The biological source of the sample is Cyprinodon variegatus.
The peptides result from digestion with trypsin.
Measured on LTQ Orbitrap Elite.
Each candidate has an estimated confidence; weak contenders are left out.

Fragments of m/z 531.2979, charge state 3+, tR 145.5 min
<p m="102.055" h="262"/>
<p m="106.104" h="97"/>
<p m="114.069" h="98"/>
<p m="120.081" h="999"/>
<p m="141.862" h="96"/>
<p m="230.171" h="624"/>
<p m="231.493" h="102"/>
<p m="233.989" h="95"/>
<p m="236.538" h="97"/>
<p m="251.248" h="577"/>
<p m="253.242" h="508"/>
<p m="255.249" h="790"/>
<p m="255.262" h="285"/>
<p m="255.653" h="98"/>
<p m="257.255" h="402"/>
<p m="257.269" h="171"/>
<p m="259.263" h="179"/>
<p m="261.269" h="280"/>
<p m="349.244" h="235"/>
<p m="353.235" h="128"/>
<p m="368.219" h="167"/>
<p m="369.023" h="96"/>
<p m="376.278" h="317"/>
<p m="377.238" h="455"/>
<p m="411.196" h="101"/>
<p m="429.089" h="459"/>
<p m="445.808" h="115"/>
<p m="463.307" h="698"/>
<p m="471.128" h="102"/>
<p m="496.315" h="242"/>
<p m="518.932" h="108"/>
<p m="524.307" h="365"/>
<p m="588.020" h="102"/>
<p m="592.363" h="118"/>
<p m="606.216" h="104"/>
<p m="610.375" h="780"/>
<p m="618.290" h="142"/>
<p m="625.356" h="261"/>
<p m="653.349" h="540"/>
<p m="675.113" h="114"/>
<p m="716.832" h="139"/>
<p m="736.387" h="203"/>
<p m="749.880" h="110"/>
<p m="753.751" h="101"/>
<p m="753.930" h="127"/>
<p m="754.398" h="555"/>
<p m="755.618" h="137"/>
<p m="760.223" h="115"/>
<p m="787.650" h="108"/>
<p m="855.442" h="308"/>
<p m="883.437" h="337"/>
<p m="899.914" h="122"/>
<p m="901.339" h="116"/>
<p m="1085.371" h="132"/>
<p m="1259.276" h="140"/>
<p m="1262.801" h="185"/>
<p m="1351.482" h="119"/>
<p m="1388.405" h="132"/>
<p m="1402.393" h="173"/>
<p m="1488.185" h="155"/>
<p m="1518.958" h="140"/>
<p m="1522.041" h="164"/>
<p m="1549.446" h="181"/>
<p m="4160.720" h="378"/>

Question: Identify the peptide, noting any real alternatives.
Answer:
1. [TMT6plex]-FFETEVFSK[TMT6plex] | firm, 99%

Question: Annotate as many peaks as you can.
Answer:
- immonium E, 102.055
- immonium F, 120.081
- cleaved tag, 230.171
- a1, 349.244
- y1, 376.278
- b1, 377.238
- y2, 463.307
- a2, 496.315
- b2, 524.307
- y3-18, 592.363
- y3, 610.375
- a3, 625.356
- b3, 653.349
- b4-18, 736.387
- b4, 754.398
- a5, 855.442
- b5, 883.437

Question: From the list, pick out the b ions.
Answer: b1, b2, b3, b4 and b5.

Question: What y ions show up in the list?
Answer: y1, y2 and y3.

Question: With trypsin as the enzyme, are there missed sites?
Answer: No missed sites.